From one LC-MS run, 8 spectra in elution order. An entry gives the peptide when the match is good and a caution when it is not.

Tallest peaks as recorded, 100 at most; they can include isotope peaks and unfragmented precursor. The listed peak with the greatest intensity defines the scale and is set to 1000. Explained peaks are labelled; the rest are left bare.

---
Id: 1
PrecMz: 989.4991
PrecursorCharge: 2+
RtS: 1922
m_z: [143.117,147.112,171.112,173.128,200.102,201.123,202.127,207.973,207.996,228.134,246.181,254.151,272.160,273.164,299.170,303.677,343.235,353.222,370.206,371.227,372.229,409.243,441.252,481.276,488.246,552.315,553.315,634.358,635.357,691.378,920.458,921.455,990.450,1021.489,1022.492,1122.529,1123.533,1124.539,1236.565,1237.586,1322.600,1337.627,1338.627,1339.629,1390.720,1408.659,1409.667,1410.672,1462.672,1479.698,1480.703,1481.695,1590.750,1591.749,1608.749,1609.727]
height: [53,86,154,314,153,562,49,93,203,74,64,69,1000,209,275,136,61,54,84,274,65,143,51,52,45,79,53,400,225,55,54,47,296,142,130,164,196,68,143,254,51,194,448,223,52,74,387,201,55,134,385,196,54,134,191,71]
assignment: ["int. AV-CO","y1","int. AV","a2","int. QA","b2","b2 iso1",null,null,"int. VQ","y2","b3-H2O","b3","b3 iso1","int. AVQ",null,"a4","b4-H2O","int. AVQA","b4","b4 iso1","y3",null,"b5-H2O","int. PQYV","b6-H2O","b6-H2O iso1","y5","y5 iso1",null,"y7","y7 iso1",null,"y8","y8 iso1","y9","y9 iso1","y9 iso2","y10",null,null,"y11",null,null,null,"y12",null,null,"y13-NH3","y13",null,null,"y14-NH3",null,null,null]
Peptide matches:
1. SIAVQAATNTTD[Carbamidomethyl]NPQYVK	0.70

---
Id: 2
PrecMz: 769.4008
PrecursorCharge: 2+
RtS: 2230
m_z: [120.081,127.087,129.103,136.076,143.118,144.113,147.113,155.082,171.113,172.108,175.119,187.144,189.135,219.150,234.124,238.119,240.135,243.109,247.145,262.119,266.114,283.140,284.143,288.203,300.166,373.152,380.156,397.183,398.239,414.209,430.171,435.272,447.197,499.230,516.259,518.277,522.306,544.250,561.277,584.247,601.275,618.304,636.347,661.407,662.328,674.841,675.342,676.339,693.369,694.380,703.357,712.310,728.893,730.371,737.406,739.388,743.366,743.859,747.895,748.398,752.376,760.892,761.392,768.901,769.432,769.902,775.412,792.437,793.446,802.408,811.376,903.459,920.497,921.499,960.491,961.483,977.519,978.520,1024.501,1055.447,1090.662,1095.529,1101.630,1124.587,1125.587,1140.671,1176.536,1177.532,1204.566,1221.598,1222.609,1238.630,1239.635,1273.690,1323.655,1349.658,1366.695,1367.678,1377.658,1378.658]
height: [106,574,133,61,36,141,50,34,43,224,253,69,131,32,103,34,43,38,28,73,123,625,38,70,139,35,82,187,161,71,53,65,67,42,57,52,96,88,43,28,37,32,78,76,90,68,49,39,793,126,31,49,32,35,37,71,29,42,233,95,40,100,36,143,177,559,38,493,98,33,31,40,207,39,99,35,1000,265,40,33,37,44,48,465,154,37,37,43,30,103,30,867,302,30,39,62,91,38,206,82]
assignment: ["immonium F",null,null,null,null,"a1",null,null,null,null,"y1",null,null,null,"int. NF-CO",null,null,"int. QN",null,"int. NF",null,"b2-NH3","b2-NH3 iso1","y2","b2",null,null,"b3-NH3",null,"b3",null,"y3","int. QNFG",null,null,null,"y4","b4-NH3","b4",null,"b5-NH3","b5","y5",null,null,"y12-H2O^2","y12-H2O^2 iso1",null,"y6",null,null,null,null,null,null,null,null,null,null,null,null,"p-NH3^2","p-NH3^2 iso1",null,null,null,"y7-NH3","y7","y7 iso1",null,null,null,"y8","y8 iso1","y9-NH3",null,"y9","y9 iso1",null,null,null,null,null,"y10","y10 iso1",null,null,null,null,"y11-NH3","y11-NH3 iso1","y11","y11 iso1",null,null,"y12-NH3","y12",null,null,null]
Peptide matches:
1. K[Carbamyl]QNFGQVGNSFIR	0.80
2. [Carbamyl]-KQNFGQVGNSFIR	0.10
These differ only in where the modification sits.

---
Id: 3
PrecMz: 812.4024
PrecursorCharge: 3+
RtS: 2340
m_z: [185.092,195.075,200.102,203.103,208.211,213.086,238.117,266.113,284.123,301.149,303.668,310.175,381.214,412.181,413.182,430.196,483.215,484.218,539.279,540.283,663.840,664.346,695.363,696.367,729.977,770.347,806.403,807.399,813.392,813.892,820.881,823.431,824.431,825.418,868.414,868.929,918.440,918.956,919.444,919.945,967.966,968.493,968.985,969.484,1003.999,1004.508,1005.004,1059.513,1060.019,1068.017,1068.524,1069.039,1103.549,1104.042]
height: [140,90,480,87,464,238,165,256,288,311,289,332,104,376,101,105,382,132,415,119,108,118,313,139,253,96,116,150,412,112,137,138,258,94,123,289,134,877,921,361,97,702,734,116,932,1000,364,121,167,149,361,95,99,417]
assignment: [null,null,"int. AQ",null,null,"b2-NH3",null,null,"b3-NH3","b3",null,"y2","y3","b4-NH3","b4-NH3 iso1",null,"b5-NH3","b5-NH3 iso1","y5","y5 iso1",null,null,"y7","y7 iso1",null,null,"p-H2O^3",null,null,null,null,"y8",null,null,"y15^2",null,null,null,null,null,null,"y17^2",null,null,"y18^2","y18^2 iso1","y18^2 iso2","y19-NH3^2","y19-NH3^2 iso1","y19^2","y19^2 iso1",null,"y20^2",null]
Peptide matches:
1. QTAQAISSN[Deamidated]RYDYIQGVTGAYK	0.85

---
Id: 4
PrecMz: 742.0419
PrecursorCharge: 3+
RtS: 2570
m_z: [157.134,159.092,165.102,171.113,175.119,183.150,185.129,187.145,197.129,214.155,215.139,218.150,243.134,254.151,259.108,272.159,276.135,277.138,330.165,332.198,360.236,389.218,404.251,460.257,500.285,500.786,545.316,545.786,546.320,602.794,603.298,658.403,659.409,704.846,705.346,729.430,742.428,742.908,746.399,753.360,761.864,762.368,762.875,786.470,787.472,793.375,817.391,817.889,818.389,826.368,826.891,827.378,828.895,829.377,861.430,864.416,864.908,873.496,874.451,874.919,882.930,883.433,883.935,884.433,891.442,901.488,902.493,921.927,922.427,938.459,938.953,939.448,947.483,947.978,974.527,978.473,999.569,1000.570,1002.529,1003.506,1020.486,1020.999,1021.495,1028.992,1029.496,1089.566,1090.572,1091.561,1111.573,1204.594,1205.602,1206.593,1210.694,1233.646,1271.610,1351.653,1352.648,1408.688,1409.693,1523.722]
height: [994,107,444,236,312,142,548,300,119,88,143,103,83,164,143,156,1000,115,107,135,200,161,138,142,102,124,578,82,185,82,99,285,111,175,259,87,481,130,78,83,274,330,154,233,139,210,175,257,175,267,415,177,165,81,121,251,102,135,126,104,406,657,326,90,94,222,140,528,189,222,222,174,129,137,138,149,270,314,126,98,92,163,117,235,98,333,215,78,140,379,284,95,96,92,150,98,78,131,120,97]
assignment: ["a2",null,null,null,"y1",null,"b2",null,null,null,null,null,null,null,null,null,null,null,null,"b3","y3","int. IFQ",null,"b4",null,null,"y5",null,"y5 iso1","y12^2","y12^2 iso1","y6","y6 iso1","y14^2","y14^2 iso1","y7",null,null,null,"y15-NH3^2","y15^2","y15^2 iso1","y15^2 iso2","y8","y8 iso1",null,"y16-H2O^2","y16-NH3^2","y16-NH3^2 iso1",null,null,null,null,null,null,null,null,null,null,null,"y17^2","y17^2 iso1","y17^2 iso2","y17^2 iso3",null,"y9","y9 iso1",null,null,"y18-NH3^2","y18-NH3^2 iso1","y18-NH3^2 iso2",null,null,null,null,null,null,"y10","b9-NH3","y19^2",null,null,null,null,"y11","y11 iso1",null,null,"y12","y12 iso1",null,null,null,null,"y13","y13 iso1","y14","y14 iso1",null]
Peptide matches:
1. AIFQLENGFDSTS[Formyl]GALGQGKR	0.55
2. AIFQLENGFDST[Formyl]SGALGQGKR	0.20
3. AIFQLENGFDS[Formyl]TSGALGQGKR	0.15
These differ only in where the modification sits.

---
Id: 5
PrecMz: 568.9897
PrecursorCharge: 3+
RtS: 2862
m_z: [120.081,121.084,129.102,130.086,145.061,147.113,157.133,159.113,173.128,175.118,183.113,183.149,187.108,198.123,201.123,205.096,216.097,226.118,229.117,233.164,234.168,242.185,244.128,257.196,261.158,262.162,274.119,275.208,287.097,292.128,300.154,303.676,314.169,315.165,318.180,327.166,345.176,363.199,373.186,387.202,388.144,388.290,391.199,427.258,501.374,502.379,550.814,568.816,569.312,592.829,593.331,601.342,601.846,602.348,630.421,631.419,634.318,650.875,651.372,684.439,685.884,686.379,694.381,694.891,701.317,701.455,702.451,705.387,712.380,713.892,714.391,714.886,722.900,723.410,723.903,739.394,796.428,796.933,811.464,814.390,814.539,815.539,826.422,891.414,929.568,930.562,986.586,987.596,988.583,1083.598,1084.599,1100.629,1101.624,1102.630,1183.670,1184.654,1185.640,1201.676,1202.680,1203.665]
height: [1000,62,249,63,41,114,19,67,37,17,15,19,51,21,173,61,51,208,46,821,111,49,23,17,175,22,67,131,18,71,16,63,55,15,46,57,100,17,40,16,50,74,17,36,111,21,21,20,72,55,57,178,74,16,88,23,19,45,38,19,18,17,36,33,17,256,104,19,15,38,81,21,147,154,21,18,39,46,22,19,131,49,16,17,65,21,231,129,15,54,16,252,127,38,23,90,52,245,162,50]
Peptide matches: unassigned

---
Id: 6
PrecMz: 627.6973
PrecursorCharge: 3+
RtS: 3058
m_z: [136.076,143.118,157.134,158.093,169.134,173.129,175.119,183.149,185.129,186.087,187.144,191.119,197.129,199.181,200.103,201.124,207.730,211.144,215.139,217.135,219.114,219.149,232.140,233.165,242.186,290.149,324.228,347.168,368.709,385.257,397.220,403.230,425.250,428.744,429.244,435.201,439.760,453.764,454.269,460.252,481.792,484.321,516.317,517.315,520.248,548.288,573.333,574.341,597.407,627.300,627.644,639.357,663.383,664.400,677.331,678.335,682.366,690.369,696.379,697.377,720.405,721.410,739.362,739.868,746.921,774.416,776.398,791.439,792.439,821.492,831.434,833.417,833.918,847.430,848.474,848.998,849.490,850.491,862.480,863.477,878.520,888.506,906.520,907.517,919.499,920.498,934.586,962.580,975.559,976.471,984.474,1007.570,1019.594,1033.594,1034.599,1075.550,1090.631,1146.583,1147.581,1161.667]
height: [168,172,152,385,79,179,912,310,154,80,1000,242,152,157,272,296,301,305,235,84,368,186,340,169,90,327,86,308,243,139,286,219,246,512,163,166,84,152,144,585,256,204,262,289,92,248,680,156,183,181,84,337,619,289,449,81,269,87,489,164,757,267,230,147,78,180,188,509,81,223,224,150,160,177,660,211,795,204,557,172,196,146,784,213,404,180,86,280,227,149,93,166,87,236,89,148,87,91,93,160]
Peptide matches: no confident match

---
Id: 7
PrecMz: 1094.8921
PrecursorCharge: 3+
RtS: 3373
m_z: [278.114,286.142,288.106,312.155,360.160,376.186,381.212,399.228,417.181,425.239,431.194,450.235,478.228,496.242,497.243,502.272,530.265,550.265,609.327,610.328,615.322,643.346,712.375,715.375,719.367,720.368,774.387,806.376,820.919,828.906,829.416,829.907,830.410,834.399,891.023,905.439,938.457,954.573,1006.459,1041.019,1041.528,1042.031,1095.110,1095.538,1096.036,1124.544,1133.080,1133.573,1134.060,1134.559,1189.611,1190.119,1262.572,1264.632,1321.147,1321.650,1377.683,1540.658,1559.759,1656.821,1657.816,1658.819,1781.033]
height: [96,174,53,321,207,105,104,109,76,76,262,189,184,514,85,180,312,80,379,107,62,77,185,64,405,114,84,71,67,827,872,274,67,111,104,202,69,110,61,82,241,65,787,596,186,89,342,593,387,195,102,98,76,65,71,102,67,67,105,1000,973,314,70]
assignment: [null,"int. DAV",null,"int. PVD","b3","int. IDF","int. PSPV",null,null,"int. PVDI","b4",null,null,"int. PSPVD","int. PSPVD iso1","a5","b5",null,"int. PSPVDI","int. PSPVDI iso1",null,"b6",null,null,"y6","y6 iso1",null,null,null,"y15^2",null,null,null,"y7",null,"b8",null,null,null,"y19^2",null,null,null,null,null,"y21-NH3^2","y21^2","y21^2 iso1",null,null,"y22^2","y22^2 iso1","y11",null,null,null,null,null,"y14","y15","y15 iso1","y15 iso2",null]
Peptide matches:
1. MLDAVIDFLPSPVDIPPVTGELEN[Deamidated]GEKTER	0.90

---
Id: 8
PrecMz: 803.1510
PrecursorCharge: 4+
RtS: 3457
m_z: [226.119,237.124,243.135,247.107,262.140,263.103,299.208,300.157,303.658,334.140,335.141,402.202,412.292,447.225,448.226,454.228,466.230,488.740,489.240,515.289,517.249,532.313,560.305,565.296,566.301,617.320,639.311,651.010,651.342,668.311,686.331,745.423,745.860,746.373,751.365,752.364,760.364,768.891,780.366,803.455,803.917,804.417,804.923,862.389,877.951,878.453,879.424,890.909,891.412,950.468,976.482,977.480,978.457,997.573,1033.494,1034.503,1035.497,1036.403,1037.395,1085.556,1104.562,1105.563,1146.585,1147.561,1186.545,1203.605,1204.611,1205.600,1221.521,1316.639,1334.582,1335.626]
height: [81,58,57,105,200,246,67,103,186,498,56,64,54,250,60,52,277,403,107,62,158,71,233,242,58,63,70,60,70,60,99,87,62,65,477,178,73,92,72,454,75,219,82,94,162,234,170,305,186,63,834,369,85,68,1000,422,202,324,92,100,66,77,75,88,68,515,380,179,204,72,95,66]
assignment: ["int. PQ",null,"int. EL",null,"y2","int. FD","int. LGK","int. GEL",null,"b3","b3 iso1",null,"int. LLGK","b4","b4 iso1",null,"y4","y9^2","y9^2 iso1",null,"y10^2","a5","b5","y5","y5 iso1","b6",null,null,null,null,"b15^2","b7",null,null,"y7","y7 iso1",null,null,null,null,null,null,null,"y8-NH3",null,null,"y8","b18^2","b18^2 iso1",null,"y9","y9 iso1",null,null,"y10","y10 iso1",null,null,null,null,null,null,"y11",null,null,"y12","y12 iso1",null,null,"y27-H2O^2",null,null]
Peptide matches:
1. FGELLGKPN[Deamidated]GGGDAGFFDLLGLGPQGEVGFDK	0.90

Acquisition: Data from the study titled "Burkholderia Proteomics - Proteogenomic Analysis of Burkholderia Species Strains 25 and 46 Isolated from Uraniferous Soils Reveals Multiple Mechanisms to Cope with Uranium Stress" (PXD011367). The sample under study is from Burkholderia sp. H5.7(2011). Cell pellets lysed in SDS buffer with freeze-thaw and bead beating; SDS-PAGE lanes cut into four sections, in-gel trypsin digestion; nanoLC C18 60 min gradient, Q Exactive HF data-dependent MS/MS; three technical replicates. Experimental condition: strain: SRS-46; genome: SAMN08567954; material: cells; treatment: untreated (no uranium); dose: 0 µM uranium; time: 1 day; medium: 4 M medium with 0.04% yeast extract. The digestion used trypsin.